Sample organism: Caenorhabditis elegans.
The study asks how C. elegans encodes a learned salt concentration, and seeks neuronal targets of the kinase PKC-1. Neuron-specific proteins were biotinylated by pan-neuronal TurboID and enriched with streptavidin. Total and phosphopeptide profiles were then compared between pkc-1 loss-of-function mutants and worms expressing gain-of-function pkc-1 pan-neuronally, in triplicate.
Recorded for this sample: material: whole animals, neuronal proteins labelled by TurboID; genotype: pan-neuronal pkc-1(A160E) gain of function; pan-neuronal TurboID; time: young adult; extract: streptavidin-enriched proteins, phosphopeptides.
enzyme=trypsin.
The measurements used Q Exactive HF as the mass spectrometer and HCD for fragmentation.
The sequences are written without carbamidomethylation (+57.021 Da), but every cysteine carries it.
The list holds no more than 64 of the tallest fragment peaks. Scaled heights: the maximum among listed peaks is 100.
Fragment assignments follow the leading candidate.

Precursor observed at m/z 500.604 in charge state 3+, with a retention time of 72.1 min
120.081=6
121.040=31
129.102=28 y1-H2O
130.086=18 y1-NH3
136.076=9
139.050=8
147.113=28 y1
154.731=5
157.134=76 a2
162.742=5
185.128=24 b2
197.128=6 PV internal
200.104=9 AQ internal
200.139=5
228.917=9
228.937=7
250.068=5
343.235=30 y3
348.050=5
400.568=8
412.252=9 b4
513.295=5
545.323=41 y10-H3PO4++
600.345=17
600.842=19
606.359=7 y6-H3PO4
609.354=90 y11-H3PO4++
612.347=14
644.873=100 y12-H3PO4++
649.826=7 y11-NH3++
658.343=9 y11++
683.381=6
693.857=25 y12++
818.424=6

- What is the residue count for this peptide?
  13 residues in total.

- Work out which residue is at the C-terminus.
  Lysine, written K.

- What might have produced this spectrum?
  1. LAQVVREPPS(+79.97)PVK [0.99]